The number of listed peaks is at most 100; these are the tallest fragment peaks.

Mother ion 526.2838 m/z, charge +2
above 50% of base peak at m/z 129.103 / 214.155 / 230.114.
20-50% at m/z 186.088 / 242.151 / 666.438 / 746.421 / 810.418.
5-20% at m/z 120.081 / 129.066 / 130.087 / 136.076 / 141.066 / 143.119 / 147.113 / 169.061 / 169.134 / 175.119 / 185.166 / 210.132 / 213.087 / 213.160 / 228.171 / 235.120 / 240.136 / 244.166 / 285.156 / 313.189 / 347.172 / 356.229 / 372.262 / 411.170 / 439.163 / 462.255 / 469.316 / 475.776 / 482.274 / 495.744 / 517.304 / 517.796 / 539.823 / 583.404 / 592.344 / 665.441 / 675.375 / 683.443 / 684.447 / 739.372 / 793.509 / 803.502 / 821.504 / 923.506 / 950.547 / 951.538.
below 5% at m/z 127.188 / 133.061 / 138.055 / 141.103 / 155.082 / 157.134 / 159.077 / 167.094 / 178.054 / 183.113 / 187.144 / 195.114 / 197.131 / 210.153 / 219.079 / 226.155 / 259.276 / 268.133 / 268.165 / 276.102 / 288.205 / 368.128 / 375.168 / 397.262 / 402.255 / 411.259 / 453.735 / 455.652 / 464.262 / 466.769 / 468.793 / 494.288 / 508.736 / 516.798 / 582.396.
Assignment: [Carbamidomethyl]-ALAM[Oxidation]GYKPK
Reliability: 85%
Close rivals: none in contention
Elemental formula: C47H78N12O13S
Calculated monoisotopic mass: 1050.5532 Da
Precursor error: -0.1 ppm
Share of listed intensity explained: 40%
Source protein: Trifunctional enzyme subunit beta, mitochondrial (Hadhb, Q99JY0)
Location: 327-335
Protein's organism: Mus musculus
Precursor neutral mass: 1050.553 Da
Order not shown by the fragments: none
Peak labels:
| m/z | ion |
|---|---|
| 129.066 | b(1) |
| 129.103 | y(1)-H2O |
| 130.087 | y(1)-NH3 |
| 136.076 | imm Y |
| 147.113 | y(1) |
| 214.155 | a(2) |
| 226.155 | y(2)-H2O |
| 242.151 | b(2) |
| 244.166 | y(2) |
| 268.165 | y(4)^2 |
| 276.102 | internal AM[Oxidation]G |
| 313.189 | b(3) |
| 368.128 | internal M[Oxidation]GY |
| 372.262 | y(3) |
| 439.163 | internal AM[Oxidation]GY |
| 453.735 | y(8)-NH3^2 |
| 462.255 | y(8)^2 |
| 494.288 | parent-CH4SO^2 |
| 592.344 | y(5) |
| 739.372 | y(6) |
| 746.421 | y(7)-CH4SO |
| 810.418 | y(7) |
| 923.506 | y(8) |

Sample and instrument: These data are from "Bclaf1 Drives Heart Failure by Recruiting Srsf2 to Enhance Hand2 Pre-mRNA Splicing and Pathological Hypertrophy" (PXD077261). Derived from Mus musculus. The sample: extract: gel band, in-gel tryptic digest. Protease: trypsin. Instrument: Q Exactive, HCD.